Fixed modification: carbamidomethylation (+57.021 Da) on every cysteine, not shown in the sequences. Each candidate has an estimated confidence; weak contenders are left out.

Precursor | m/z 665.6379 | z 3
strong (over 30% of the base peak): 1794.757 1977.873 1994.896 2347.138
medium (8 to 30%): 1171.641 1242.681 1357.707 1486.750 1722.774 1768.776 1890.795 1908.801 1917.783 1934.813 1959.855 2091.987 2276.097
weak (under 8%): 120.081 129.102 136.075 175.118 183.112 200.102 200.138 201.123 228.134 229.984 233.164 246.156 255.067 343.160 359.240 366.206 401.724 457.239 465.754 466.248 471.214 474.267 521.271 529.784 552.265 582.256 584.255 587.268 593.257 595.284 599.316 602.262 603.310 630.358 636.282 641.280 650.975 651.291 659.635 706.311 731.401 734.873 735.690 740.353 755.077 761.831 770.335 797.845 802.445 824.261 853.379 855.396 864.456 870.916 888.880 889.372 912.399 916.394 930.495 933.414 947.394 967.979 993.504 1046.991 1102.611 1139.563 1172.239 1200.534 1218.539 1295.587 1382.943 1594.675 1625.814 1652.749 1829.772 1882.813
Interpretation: LNDLEDALQQAKEDLAR with an iron(III) ion in place of three protons (+52.911 Da); the site is not settled
Match confidence: 90%
Source protein: Keratin, type II cytoskeletal 1 (KRT1, P04264) | Protein's organism: Homo sapiens
Peak annotations: {"175.118": "y1", "246.156": "y2", "359.240": "y3", "474.267": "y4", "603.310": "y5", "731.401": "y6", "366.206": "y6(2+)", "802.445": "y7", "401.724": "y7(2+)", "930.495": "y8", "465.754": "y8(2+)", "529.784": "y9(2+)", "1171.641": "y10", "1242.681": "y11", "1357.707": "y12", "770.335": "y13(2+)", "1652.749": "y14", "228.134": "b2", "343.160": "b3", "824.261": "b7", "457.239": "y4-17", "521.271": "y9-17(2+)", "200.138": "a2", "659.635": "precursor-18(3+)", "1994.896": "precursor"}

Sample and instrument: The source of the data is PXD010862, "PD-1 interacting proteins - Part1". Taxonomy: Mus musculus. Sample details: material: CD4+ effector T cells; extract: Strep-Tactin affinity purification of PD-1 complexes. Protein digestion was performed with trypsin. The spectra were recorded on Orbitrap Fusion Lumos. Fragments with a clear isotope pattern were recalculated as singly charged ions.